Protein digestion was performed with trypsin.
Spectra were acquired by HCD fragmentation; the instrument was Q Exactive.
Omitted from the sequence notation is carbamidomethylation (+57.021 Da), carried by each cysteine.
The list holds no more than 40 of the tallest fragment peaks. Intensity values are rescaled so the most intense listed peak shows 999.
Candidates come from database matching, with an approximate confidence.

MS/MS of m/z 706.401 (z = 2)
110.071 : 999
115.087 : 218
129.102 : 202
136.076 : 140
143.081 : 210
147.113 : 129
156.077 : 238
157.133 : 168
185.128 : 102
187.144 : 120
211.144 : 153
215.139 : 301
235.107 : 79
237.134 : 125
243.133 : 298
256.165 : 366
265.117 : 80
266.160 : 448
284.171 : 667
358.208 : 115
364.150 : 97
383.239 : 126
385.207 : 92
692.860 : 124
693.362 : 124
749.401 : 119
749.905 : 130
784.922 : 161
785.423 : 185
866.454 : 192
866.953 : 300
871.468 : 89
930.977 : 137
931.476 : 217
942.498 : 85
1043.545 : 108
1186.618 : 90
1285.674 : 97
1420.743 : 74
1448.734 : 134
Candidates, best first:
* VGVLTAGINAASPNK (confidence 0.90)
PTMs: none
Formula: C61H106N18O20
Calculated mass: 1410.7831 Da
Cleavages seen: 6 of 14
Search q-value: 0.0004
Stretches of unproven order: V1-V3, G7-S12, P13-N14
Assigned peaks: 129.102 = a2, 147.113 = y1, 256.165 = b3, 358.208 = y3, 871.468 = y9, 942.498 = y10, 1043.545 = y11